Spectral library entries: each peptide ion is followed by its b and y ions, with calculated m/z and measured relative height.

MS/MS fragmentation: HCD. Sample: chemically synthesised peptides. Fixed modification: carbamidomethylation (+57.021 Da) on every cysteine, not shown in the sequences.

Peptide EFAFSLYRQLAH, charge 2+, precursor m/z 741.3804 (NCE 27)
[156.077, 100] "y1",[1326.684, 66] "b11",[227.114, 33] "y2",[987.537, 32] "y8",[603.325, 25] "y10²⁺",[787.421, 22] "y6"
[348.155, 21] "b3",[1255.647, 20] "b10",[1134.605, 17] "y9",[277.118, 17] "b2",[567.806, 16] "y9²⁺",[1205.643, 13] "y10"
[900.505, 12] "y7",[624.358, 11] "y5",[676.859, 11] "y11²⁺",[1142.563, 6] "b9",[571.785, 5] "b9²⁺",[494.272, 4] "y8²⁺"
[340.198, 4] "y3",[1014.504, 4] "b8",[495.224, 3] "b4",[628.327, 3] "b10²⁺",[468.257, 3] "y4",[582.256, 2] "b5"
[695.340, 2] "b6",[663.846, 2] "b11²⁺",[507.756, 1] "b8²⁺",[858.403, 1] "b7",[450.756, 1] "y7²⁺"

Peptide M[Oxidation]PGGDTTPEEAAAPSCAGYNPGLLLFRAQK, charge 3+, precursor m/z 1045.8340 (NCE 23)
[1230.621, 100] "y23²⁺",[946.496, 94] "y17²⁺",[676.261, 49] "b7",[1244.510, 39] "b13",[245.095, 36] "b2",[571.856, 31] "y10²⁺"
[1142.704, 28] "y10",[982.015, 27] "y18²⁺",[738.920, 19] "y13²⁺",[474.165, 15] "b5",[575.213, 14] "b6",[1053.052, 13] "y20²⁺"
[1331.668, 13] "y25²⁺",[302.117, 12] "b3",[628.877, 12] "y11²⁺",[1256.747, 11] "y11",[762.462, 9] "y6",[502.310, 9] "y4"
[359.138, 9] "b4",[649.378, 8] "y5"

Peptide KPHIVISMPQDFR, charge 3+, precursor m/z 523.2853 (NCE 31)
[662.326, 100] "y5",[331.666, 48] "y5²⁺",[322.187, 32] "y2",[775.482, 23] "b7",[565.273, 17] "y4",[575.366, 16] "b5"
[880.398, 11] "y7",[437.214, 9] "y3",[388.245, 8] "b7²⁺",[906.523, 7] "b8",[476.298, 6] "b4",[793.366, 5] "y6"
[226.155, 4] "b2",[175.119, 4] "y1",[288.187, 3] "b5²⁺",[344.729, 2] "b6²⁺",[993.482, 2] "y8",[397.187, 2] "y6²⁺"
[453.765, 2] "b8²⁺",[363.214, 1] "b3",[1092.551, 1] "y9"

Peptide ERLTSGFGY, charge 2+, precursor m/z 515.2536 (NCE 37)
[182.081, 100] "y1",[644.336, 60] "b6",[848.426, 42] "b8",[239.103, 37] "y2",[791.405, 26] "b7",[286.151, 7] "b2"
[587.315, 6] "b5"

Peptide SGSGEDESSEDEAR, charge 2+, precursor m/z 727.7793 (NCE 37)
[793.332, 100] "y7",[1037.402, 90] "y9",[706.300, 68] "y6",[922.375, 49] "y8",[375.199, 42] "y3",[145.061, 34] "b2"
[1223.466, 30] "y11",[175.119, 23] "y1",[1166.444, 15] "y10",[246.156, 12] "y2",[490.226, 11] "y4",[619.268, 11] "y5"

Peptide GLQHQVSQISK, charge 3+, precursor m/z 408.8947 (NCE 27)
[562.320, 100] "y5",[234.145, 99] "y2",[171.113, 63] "b2",[463.756, 55] "y8²⁺",[347.229, 46] "y3",[789.446, 36] "y7"
[147.113, 32] "y1",[661.388, 31] "y6",[527.786, 25] "y9²⁺",[564.289, 18] "b5",[475.287, 18] "y4",[663.357, 9] "b6"
[436.230, 6] "b4",[281.663, 5] "y5²⁺",[375.698, 5] "b7²⁺",[332.182, 4] "b6²⁺",[750.389, 2] "b7",[282.648, 2] "b5²⁺"
[878.448, 2] "b8",[584.328, 2] "y10²⁺",[299.171, 2] "b3",[926.505, 1] "y8",[174.118, 1] "y3²⁺",[439.728, 1] "b8²⁺"
[331.198, 1] "y6²⁺",[395.227, 1] "y7²⁺",[218.619, 1] "b4²⁺",[496.270, 1] "b9²⁺"

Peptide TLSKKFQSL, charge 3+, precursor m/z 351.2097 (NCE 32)
[132.102, 100] "y1",[219.134, 51] "y2",[215.139, 35] "b2",[622.356, 32] "y5",[419.245, 29] "y7²⁺",[837.483, 20] "y7"
[750.451, 13] "y6",[375.729, 5] "y6²⁺"

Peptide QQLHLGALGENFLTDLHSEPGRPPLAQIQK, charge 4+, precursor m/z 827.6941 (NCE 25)
[944.008, 100] "y17²⁺",[779.428, 90] "y14²⁺",[710.899, 70] "y13²⁺",[1000.550, 52] "y18²⁺",[1047.558, 46] "b10",[893.484, 42] "y16²⁺"
[147.113, 42] "y1",[581.304, 38] "b11²⁺",[835.970, 37] "y15²⁺",[602.862, 36] "y11²⁺",[257.124, 34] "b2",[816.427, 29] "y22³⁺"
[370.208, 28] "b3",[667.369, 28] "y18³⁺",[620.352, 23] "b5",[754.406, 23] "y20³⁺",[896.808, 22] "y25³⁺",[654.838, 21] "b12²⁺"
[519.955, 20] "y14³⁺",[275.171, 19] "y2",[805.412, 18] "b22³⁺",[748.410, 17] "b7",[861.494, 16] "b8",[854.122, 16] "y23³⁺"
[677.373, 14] "b6",[507.267, 13] "b4",[797.420, 13] "y21³⁺",[931.487, 12] "b26³⁺",[1421.754, 12] "b13",[447.774, 10] "y8²⁺"

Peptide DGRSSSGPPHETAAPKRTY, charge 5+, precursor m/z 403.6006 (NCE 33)
[332.692, 100] "y5²⁺",[635.831, 92] "y11²⁺",[664.378, 85] "y5",[456.574, 55] "y12³⁺",[587.304, 52] "y10²⁺",[182.081, 52] "y1"
[424.223, 41] "y11³⁺",[567.325, 29] "y4",[368.211, 20] "y6²⁺",[403.730, 19] "y7²⁺",[439.230, 19] "y3",[475.581, 19] "y13³⁺"
[391.872, 19] "y10³⁺",[907.500, 18] "y8",[684.357, 18] "y12²⁺",[806.452, 16] "y7",[518.775, 16] "y9²⁺",[1036.542, 16] "y9"
[735.415, 16] "y6",[503.221, 12] "b5",[329.157, 11] "b3",[647.274, 11] "b7",[504.592, 9] "y14³⁺",[454.253, 9] "y8²⁺"
[416.189, 8] "b4",[283.129, 7] "y2",[712.868, 6] "y13²⁺",[173.056, 3] "b2"

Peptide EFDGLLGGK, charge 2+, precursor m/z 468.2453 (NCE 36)
[261.156, 100] "y3",[374.240, 58] "y4",[659.372, 55] "y7",[544.345, 26] "y6",[147.113, 23] "y1",[204.134, 20] "y2"
[487.324, 16] "y5",[330.190, 2] "y7²⁺"

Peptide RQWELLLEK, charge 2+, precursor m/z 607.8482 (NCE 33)
[826.457, 100] "b6",[713.373, 69] "b5",[939.541, 53] "b7",[147.113, 44] "y1",[600.289, 42] "b4",[1068.584, 35] "b8"
[276.155, 34] "y2",[389.239, 30] "y3",[502.324, 6] "y4",[357.190, 6] "b5²⁺",[300.648, 5] "b4²⁺",[413.732, 5] "b6²⁺"
[615.408, 4] "y5",[471.246, 3] "b3",[285.167, 3] "b2",[470.274, 2] "b7²⁺",[930.529, 1] "y7",[744.450, 1] "y6"
[1058.588, 1] "y8"

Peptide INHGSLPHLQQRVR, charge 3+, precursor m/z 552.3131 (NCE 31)
[645.873, 100] "y11²⁺",[714.403, 43] "y12²⁺",[517.304, 20] "y8²⁺",[617.362, 15] "y10²⁺",[228.134, 15] "b2",[771.424, 11] "y13²⁺"
[175.119, 9] "y1",[365.193, 9] "b3",[573.846, 5] "y9²⁺",[691.376, 2] "b12²⁺"